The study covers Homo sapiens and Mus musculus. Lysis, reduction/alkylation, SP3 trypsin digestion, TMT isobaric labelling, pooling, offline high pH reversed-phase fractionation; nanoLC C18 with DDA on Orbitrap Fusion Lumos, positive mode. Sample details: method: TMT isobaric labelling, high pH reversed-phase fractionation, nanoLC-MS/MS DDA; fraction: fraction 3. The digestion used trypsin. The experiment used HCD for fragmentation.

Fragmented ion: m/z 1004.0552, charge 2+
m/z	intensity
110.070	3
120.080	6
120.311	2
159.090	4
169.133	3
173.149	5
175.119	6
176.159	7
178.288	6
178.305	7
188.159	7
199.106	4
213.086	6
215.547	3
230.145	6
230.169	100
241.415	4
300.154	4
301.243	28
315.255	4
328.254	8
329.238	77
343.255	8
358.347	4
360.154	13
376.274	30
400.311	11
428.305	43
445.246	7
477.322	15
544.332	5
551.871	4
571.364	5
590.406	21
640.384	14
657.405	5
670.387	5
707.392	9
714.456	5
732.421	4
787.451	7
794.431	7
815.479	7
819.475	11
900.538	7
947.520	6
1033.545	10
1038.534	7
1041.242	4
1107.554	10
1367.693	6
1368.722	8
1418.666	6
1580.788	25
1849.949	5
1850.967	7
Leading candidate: (+229.16)-VVPDFIC(+57.02)QGGDITK(+229.16) [99%]
Elemental formula: C84[13C]8H149N19[15N]2O26S
Calculated monoisotopic mass: 2006.0912 Da
Backbone bonds with an ion: 9 of 13
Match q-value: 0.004
Protein: E3 SUMO-protein ligase RanBP2 (Ranbp2, Q9ERU9)
Residues: 2945-2958
Observed mass: 2006.096 Da
Order not fixed by the main ion series: P3-D4, C7-Q8, G9-D11
Ion assignments:
110.070	3	unknown
120.080	6	imm(F)
120.311	2	unknown
159.090	4	unknown
169.133	3	unknown
173.149	5	unknown
175.119	6	unknown
176.159	7	unknown
178.288	6	unknown
178.305	7	unknown
188.159	7	unknown
199.106	4	unknown
213.086	6	int(PD)
215.547	3	unknown
230.145	6	unknown
230.169	100	cleaved tag
241.415	4	unknown
300.154	4	unknown
301.243	28	a1
315.255	4	unknown
328.254	8	unknown
329.238	77	b1
343.255	8	unknown
358.347	4	unknown
360.154	13	int(PDF)
376.274	30	y1
400.311	11	a2
428.305	43	b2
445.246	7	unknown
477.322	15	y2
544.332	5	unknown
551.871	4	unknown
571.364	5	unknown
590.406	21	y3
640.384	14	b4
657.405	5	unknown
670.387	5	unknown
707.392	9	unknown
714.456	5	unknown
732.421	4	unknown
787.451	7	b5
794.431	7	unknown
815.479	7	unknown
819.475	11	y6
900.538	7	b6
947.520	6	unknown
1033.545	10	unknown
1038.534	7	unknown
1041.242	4	unknown
1107.554	10	y8
1367.693	6	unknown
1368.722	8	unknown
1418.666	6	unknown
1580.788	25	unknown
1849.949	5	unknown
1850.967	7	unknown